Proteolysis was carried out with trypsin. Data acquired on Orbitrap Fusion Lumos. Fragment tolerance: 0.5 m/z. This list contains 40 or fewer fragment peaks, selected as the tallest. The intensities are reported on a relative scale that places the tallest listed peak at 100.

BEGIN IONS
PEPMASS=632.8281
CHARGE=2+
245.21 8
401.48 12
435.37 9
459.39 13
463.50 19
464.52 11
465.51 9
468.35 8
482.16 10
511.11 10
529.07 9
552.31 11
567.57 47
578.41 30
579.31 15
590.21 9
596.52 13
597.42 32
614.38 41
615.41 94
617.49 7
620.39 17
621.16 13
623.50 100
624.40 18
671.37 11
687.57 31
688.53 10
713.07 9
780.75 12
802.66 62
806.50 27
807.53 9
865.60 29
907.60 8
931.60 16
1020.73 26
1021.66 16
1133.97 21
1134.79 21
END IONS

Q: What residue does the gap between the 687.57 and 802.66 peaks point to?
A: The spacing of 115.09 matches aspartate (D), whose residue mass is 115.03.

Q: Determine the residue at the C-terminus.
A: L/I, leucine or isoleucine.

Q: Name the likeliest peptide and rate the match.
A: GYIEDPMTLLL (almost certain, 99%)

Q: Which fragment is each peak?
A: 245.21 y2+, 459.39 y4+, 687.57 y6+, 802.66 y7+, 931.60 y8+, 463.50 b4+, 578.41 b5+, 806.50 b7+, 907.60 b8+, 1020.73 b9+, 435.37 a4+, 623.50 parent-H2O++, 579.31 b5+ isotope, 688.53 y6+ isotope, 807.53 b7+ isotope, 1021.66 b9+ isotope

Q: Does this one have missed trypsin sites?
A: The peptide contains none.

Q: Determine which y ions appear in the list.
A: y2, y4, y6, y7 and y8.

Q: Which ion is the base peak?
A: At m/z 623.50: parent-H2O++, corresponding to the whole peptide after loss of water.

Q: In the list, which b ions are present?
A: b4, b5, b7, b8 and b9.